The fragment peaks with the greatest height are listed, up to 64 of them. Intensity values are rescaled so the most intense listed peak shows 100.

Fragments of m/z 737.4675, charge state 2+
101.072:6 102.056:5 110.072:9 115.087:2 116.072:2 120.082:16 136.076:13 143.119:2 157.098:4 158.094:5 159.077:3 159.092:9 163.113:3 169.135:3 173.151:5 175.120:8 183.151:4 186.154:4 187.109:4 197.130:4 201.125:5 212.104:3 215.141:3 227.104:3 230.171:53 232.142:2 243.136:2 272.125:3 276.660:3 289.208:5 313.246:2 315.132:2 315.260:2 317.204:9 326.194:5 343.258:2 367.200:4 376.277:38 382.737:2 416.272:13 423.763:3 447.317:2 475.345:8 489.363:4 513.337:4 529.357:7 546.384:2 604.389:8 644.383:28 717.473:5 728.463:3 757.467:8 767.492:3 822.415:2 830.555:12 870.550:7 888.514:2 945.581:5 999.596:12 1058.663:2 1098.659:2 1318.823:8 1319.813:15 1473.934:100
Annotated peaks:
| m/z | ion |
|---|---|
| 376.277 | y1 +K(tmt) |
| 475.345 | y2 +V |
| 604.389 | y3 +E |
| 717.473 | y4 +L |
| 830.555 | y5 +L |
| 945.581 | y6 +D |
| 1058.663 | y7 +L |
| 317.204 | b1 +(tmt)-S |
| 416.272 | b2 +V |
| 529.357 | b3 +L |
| 644.383 | b4 +D |
| 757.467 | b5 +L |
| 870.550 | b6 +L |
| 999.596 | b7 +E |
| 1098.659 | b8 +V |
| 289.208 | a1 |
| 728.463 | prec-H2O(2+) |
| 1473.934 | prec |
| 102.056 | E immonium |
| 230.171 | intact tag |
ID: (tmt)-SVLDLLEVK(tmt) [0.99]
Mods: a TMT 6/10/11-plex tag on the N-terminus and a TMT 6/10/11-plex tag on K9
Formula: C62[13C]8H122N12[15N]2O19
Calculated mass: 1472.9220 Da
Error: -1.0 ppm
Share of listed intensity explained: 63%
Bond coverage: 8 of 8
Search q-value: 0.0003
Precursor neutral mass: 1472.920 Da
Residues the ladder does not order: none

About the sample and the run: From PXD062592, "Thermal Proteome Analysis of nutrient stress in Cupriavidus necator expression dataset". The sample analysed here came from Cupriavidus necator H16. Experimental condition: strain: H16; material: cells. The digest was prepared with trypsin. The peptides were measured on Q Exactive. Fragment m/z values are singly charged equivalents where a charge could be assigned, and as recorded otherwise.